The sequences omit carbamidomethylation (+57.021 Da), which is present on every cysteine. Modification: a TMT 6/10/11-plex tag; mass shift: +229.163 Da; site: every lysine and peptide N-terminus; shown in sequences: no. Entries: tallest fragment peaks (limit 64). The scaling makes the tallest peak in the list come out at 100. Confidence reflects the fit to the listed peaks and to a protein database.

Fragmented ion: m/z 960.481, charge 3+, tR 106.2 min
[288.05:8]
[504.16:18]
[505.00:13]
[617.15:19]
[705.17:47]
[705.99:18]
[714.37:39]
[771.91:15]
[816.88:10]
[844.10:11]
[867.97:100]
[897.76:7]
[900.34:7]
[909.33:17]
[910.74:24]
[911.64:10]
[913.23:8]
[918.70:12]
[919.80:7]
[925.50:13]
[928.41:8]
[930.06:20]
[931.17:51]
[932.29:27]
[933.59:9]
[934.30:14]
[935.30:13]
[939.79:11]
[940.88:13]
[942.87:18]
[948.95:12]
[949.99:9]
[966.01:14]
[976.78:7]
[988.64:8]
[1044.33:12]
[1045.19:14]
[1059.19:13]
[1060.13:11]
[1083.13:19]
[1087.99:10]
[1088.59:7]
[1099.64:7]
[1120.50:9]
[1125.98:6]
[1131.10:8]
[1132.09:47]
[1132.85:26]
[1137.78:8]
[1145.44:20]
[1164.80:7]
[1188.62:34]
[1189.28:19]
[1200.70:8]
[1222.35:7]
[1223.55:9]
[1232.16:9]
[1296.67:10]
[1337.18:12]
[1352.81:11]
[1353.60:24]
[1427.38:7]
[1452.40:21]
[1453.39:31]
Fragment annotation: y2 at 288.05 | y4 at 504.16 | y5 at 617.15 | b4 at 705.17 | b4 isotope at 705.99 | y13++ at 714.37 | y14++ at 771.91 | y7 at 844.10 | b13++ at 867.97 | b14-H2O++ at 909.33 | y16++ at 910.74 | b14++ at 918.70 | y8 at 931.17 | y8 isotope at 932.29 | b15-H2O++ at 966.01 | y9 at 1044.33 | b7 at 1059.19 | b7 isotope at 1060.13 | y19++ at 1087.99 | b18++ at 1132.09 | y10 at 1145.44 | b19++ at 1188.62 | b8 at 1222.35 | b20++ at 1232.16 | b21++ at 1296.67 | y13 at 1427.38 | b10 at 1452.40
Call: AFEQPQEYDDPNATISNILSELR - secure
Modified residues: only the fixed ones; Chemical formula: C123[13C]4H196N31[15N]O44; Theoretical neutral mass: 2878.4188 Da; Intensity explained: 58%; Bonds covered: 13 of 22; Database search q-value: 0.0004; Species: Mus musculus

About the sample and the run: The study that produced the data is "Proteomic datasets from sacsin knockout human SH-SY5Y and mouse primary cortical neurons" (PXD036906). Sample species: Mus musculus. The protease here was trypsin. Ion dissociation was performed by CID. Fragment tolerance: 0.5 m/z.